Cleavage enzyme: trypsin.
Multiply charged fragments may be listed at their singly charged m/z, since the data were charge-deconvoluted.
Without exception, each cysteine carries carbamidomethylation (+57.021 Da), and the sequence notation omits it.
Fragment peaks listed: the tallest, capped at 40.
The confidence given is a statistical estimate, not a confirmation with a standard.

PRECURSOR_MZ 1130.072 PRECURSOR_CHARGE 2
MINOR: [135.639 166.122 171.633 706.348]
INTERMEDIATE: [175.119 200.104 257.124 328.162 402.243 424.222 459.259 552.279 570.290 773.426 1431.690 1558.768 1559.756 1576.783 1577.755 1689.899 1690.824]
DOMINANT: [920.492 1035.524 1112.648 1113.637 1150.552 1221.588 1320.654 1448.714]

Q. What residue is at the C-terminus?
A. R, arginine.

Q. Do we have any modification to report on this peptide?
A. Yes, the peptide bears deamidation on N11.

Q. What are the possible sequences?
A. ELAQQIQQVAN[Deamidated]DFGQSVQVR, probability 99%

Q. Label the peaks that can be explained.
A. {"y1": 175.12, "int AQ": 200.10, "int QQ": 257.12, "int AQQ": 328.16, "y3": 402.24, "b4-H2O": 424.22, "b5-H2O": 552.28, "b5": 570.29, "y7": 773.43, "y8": 920.49, "y9": 1035.52, "y10": 1150.55, "y11": 1221.59, "y12": 1320.65, "y13-NH3": 1431.69, "y13": 1448.71, "y14-H2O": 1558.77, "y14-NH3": 1559.76, "y14": 1576.78}